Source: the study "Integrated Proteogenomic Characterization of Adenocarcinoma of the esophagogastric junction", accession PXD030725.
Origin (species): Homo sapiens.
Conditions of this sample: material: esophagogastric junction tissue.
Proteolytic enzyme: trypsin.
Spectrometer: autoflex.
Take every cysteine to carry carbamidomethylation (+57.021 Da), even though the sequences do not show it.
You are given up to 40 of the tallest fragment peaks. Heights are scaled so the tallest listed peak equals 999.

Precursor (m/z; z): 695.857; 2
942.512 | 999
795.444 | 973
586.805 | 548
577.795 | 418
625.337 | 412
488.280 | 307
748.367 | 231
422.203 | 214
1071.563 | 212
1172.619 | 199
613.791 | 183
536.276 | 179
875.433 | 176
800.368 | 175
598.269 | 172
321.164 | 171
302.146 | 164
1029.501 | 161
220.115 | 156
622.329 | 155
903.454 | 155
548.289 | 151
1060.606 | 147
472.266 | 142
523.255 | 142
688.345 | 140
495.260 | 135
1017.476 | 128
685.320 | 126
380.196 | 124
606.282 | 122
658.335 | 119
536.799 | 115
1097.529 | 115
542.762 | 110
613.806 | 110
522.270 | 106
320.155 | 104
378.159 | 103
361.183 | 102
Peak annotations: [(488.280, "y5"), (625.337, "y6"), (795.444, "y8"), (942.512, "y9"), (1071.563, "y10"), (536.276, "y10 2+"), (1172.619, "y11"), (586.805, "y11 2+"), (622.329, "y12 2+"), (320.155, "b3"), (903.454, "b8"), (1017.476, "b10"), (577.795, "y11-H2O 2+"), (302.146, "b3-H2O"), (748.367, "b7-H2O"), (613.806, "b12-H2O 2+"), (875.433, "a8")]
Shortlist:
* FATEFVAHGGVQK (prob. 99%)
PTMs: none; Molecular formula: C64H95N17O18; Explained intensity: 63%; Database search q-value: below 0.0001; Protein's organism: Homo sapiens; Neutral mass: 1389.699 Da